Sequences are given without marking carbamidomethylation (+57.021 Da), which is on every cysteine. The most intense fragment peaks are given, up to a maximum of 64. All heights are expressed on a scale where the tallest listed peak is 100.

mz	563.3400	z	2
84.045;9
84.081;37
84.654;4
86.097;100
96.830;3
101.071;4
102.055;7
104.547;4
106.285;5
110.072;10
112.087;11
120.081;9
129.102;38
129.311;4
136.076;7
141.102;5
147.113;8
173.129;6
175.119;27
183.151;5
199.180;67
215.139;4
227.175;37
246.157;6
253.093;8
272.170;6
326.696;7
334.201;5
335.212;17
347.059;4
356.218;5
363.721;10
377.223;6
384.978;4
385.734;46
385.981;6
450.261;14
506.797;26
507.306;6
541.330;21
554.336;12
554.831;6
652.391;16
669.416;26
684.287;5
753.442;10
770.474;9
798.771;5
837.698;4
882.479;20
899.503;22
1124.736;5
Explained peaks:
immonium L/I: 86.097
a2: 199.180
y7^2+: 385.734
b2: 227.175
y1: 175.119
y9^2+: 506.797
y6: 669.416
y8: 899.503
y8-NH3: 882.479
y6^2+: 335.212
y6-NH3: 652.391
y8^2+: 450.261
precursor-H2O^2+: 554.336
immonium R-NH3: 112.087
y7-NH3: 753.442
immonium E-H2O: 84.045
immonium E: 102.055
y6-NH3^2+: 326.696
y7-NH3^2+: 377.223
y2: 246.157
precursor-NH3^2+: 554.831
b3: 356.218
Best match: IIETPGIRAR (high)
Modifications: none
Share of listed intensity explained: 66%
Cleavages seen: 6 of 9
Stretches of unproven order: P5-R8

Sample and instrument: The study covers Homo sapiens and Mus musculus. Proteins were digested with trypsin. Instrument: Q Exactive.